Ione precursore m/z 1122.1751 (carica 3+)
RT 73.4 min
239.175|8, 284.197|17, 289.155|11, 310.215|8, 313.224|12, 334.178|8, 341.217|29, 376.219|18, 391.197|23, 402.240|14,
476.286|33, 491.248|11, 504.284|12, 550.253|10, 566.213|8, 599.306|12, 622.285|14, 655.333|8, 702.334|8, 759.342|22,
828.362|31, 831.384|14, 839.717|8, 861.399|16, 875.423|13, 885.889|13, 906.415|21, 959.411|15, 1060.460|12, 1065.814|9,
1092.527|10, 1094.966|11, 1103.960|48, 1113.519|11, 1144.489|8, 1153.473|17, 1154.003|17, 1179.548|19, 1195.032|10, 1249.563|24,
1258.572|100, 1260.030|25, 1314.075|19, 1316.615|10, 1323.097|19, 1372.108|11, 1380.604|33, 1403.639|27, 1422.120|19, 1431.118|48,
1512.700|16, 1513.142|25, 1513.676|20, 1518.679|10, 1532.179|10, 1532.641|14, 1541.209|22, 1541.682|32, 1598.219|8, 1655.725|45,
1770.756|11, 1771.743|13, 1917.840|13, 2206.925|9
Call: GILGYTDEPLVSSDFN[Deamidated]HDSHSSVFHMDQTK
P(correct): 0.99
Error: +1.3 ppm
Intensity explained: 72%
Backbone bonds with an ion: 22 of 29
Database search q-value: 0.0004
From protein: Glyceraldehyde-3-phosphate dehydrogenase (Pden_4465, A1BAI5)
Taxon: Paracoccus denitrificans
Precursor neutral mass: 3363.503 Da
Ions assigned: b3+ (284.20); internal-PLV (310.22); a4+ (313.22); internal-LGY (334.18); b4+ (341.22); y3+ (376.22); a5+ (476.29); y4+ (491.25); b5+ (504.28); internal-PLVSSD (599.31); y5+ (622.29); y12++ (702.33); y6+ (759.34); y14++ (828.36); b8-H2O+ (831.38); y15++ (885.89); y7+ (906.42); y16++ (959.41); y18++ (1060.46); y9+ (1092.53); y19-H2O++ (1094.97); y19++ (1103.96); y20-H2O++ (1144.49); y20++ (1153.47); y10+ (1179.55); y22-H2O++ (1249.56); y22++ (1258.57); y23-H2O++ (1314.08); y11+ (1316.62); y23++ (1323.10); b25++ (1372.11); y24++ (1380.60); y12+ (1403.64); y25-H2O++ (1422.12); y25++ (1431.12); y13+ (1518.68); y27-H2O++ (1532.18); y27-NH3++ (1532.64); y14+ (1655.73); y15+ (1770.76); y16+ (1917.84); y19+ (2206.93)

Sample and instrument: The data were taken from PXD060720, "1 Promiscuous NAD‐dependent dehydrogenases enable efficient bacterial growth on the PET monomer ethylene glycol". The sample comes from Paracoccus denitrificans SD1. Experimental condition: material: cells. Protease used: trypsin. Instrument: Orbitrap Exploris 480; fragmentation: HCD.